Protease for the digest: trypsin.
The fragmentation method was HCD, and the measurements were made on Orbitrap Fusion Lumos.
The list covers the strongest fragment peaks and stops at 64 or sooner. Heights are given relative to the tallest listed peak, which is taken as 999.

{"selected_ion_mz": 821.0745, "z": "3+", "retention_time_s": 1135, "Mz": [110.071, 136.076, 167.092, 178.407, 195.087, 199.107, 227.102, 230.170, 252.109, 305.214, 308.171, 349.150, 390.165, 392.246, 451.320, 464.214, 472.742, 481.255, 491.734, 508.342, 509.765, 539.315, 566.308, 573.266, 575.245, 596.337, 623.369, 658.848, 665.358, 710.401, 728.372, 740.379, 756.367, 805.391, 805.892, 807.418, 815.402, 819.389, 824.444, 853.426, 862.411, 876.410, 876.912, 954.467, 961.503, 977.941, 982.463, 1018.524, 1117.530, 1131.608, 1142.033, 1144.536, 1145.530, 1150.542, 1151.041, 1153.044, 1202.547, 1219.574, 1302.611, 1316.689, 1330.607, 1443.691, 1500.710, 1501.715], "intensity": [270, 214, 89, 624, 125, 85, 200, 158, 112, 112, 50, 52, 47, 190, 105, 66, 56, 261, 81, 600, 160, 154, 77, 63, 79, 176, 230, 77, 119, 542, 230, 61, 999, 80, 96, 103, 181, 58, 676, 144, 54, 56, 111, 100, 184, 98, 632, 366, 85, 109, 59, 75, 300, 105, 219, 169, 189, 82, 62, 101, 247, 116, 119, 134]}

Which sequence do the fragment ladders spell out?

With m/z 821.0745 and charge 3+, the precursor has a neutral mass of 2460.202 Da.

y series, C-terminal end first, starting from the mass of water plus a proton (19.018):
y1 451.320: +432.302 = K(+304.21)
y2 508.342: +57.022 = G
y3 623.369: +115.027 = D
y4 710.401: +87.032 = S
y5 824.444: +114.043 = N
y6 961.503: +137.059 = H
y7 1018.524: +57.021 = G
y8 1131.608: +113.084 = L/I
y10 1316.689: +185.081 = possibly A + N, or G + Q
Spacing between the final y ion and MH+: 1144.52 = a gap (residues unknown)

b fragments, read from the N-terminus, starting with one proton (1.007):
b1 392.246: +391.239 = S with the terminal +304.21
b2 539.315: +147.069 = F
b3 596.337: +57.022 = G
b4 756.367: +160.030 = C(+57.02)
b5 853.426: +97.059 = P
b6 982.463: +129.037 = E
b7 1145.530: +163.067 = Y
b8 1202.547: +57.017 = G
b9 1330.607: +128.060 = Q
b10 1443.691: +113.084 = L/I
b11 1500.710: +57.019 = G

Match = [TMTpro]-SFGC[Carbamidomethyl]PEYGQLGHNSDGK[TMTpro], mass (calc.) = 2460.199 Da. The mass differences alone cannot distinguish L from I.

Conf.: firm
Peak identities:
imm(H)	110.071
imm(Y)	136.076
int(GH-CO)	167.092
int(GH)	195.087
int(PE-CO)	199.107
int(PE)	227.102
int(HN)	252.109
tag ion	305.214
int(LGH)	308.171
int(YGQ)	349.150
int(PEY)	390.165
b1	392.246
y1	451.320
y6-NH3^2+	472.742
y6^2+	481.255
y2	508.342
y7^2+	509.765
b2	539.315
y8^2+	566.308
int(PEYGQ)	575.245
b3	596.337
y3	623.369
y10^2+	658.848
y4	710.401
a4	728.372
y11^2+	740.379
b4	756.367
y5-NH3	807.418
precursor-NH3^3+	815.402
b12^2+	819.389
y5	824.444
b5	853.426
b13^2+	876.410
b13^2+ M+1	876.912
a6	954.467
y6	961.503
b6	982.463
y7	1018.524
a7	1117.530
y8	1131.608
b7	1145.530
b8	1202.547
a9	1302.611
y10	1316.689
b9	1330.607
b10	1443.691
b11	1500.710
b11 M+1	1501.715